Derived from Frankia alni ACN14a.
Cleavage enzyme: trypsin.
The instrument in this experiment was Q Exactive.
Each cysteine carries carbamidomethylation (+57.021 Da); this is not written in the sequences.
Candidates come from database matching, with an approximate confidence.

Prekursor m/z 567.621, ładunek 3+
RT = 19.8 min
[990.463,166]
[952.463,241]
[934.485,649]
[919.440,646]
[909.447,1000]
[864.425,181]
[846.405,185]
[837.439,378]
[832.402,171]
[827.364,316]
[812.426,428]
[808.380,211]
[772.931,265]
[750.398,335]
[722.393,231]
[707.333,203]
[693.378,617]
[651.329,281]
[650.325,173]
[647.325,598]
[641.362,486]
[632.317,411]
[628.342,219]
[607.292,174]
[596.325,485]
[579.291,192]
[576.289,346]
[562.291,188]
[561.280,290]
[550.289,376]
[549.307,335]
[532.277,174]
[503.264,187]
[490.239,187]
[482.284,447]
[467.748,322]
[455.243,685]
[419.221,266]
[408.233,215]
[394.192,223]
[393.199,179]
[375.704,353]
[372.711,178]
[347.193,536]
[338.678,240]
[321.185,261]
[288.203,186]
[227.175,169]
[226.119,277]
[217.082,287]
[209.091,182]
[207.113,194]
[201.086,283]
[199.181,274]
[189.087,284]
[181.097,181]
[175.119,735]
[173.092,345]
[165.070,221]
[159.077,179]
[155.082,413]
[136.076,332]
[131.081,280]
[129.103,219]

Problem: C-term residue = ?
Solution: Arginine, i.e. R.

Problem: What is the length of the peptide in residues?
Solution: A total of 17 residues.

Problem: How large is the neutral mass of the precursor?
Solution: 1699.841 Da, the result of (m/z minus 1.00728) times 3.

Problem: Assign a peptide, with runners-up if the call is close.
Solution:
* EALGHAAVDSGPNGHLR (prob. 0.99)

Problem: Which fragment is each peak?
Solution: 175.119 = y1 | 288.203 = y2 | 482.284 = y4 | 596.325 = y5 | 693.378 = y6 | 347.193 = y6^2 | 750.398 = y7 | 375.704 = y7^2 | 837.439 = y8 | 419.221 = y8^2 | 952.463 = y9 | 201.086 = b2 | 579.291 = b6 | 650.325 = b7 | 864.425 = b9 | 707.333 = b15^2 | 408.233 = y3-NH3 | 338.678 = y6-NH3^2 | 490.239 = b5-H2O | 561.280 = b6-H2O | 632.317 = b7-H2O | 846.405 = b9-H2O | 990.463 = b11-H2O | 173.092 = a2

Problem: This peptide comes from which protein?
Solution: FHA domain-containing protein (FRAAL6296, Q0RCA8), residues 286 to 302.

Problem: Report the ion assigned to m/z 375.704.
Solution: The ion observed at m/z 375.704 is y7^2. It represents the last 7 residues (GPNGHLR), charge 2+.

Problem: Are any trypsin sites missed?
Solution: Missed sites: 0.

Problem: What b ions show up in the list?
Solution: b2, b6, b7, b9 and b15.